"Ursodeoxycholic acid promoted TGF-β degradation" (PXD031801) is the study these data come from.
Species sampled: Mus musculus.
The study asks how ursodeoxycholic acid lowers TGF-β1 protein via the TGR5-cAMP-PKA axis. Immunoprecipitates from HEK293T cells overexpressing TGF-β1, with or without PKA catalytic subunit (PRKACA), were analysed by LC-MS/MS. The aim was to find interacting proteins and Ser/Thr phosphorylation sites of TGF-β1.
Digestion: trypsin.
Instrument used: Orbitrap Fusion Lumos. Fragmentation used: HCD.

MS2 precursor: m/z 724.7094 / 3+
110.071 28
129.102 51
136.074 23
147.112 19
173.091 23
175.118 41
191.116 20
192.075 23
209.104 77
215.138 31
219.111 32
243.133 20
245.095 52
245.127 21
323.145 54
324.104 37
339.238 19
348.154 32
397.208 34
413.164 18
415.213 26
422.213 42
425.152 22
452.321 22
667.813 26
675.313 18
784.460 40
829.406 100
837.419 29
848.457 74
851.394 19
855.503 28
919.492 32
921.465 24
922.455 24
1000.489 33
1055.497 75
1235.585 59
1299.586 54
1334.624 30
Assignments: [(175.118, "y1+"), (829.406, "y7+"), (1055.497, "y9+"), (1299.586, "y11+"), (209.104, "b2+"), (323.145, "b3+"), (422.213, "b4+"), (1235.585, "y11-CH4SO+"), (339.238, "internal-PLK"), (397.208, "internal-PGEL"), (413.164, "internal-EPGE"), (452.321, "internal-PLKL"), (110.071, "immonium H")]
Top hit: AHNVPLKLPM[Oxidation]PEPGELEER, very likely
Mods: oxidation on M10; Formula: C95H154N26O30S; Monoisotopic mass: 2171.1045 Da; Mass error: +0.9 ppm; Explained intensity: 43%; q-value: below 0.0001; Order taken from the database: A1-H2, P5-L8, P9-M10, P11-E12, P13-E18